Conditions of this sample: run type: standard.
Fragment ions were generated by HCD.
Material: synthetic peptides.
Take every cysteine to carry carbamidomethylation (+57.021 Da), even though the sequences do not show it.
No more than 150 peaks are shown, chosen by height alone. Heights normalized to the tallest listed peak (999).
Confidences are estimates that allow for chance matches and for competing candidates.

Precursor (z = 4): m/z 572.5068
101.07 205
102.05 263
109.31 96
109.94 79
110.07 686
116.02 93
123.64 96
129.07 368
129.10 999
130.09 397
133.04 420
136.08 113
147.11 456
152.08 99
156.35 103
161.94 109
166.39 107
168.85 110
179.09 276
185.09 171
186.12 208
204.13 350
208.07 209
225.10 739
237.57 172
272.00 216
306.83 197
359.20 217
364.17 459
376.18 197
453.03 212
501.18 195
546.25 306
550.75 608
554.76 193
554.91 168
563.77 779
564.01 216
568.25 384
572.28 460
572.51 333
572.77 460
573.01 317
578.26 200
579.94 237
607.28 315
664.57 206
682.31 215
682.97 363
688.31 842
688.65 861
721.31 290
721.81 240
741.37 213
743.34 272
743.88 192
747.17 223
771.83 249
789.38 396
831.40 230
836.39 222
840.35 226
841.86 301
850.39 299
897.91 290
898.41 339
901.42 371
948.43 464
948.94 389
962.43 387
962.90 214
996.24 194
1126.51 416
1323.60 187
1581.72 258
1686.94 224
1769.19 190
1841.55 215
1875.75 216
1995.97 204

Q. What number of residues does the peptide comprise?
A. Length: 19 residues.

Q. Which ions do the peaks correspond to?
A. 101.07 [imm(Q)] | 102.05 [imm(E)] | 110.07 [imm(H)] | 129.10 [y1-H2O] | 130.09 [y1-NH3] | 133.04 [imm(C(cam))] | 136.08 [imm(Y)] | 147.11 [y1] | 186.12 [y2-H2O] | 204.13 [y2] | 225.10 [b2] | 364.17 [y3] | 550.75 [y18++++] | 568.25 [prec-NH3++++] | 572.51 [prec++++] | 572.77 [prec++++ iso1] | 579.94 [b14+++] | 688.31 [y17+++] | 688.65 [y17+++ iso1] | 721.31 [y12++] | 721.81 [y12++ iso1] | 771.83 [y13++] | 789.38 [b13++] | 840.35 [y14++] | 897.91 [b15++] | 898.41 [b15++ iso1] | 962.43 [b16++]

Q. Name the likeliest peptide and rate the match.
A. SHQRVHTGERPYECGECGK
Chance of being right: 0.99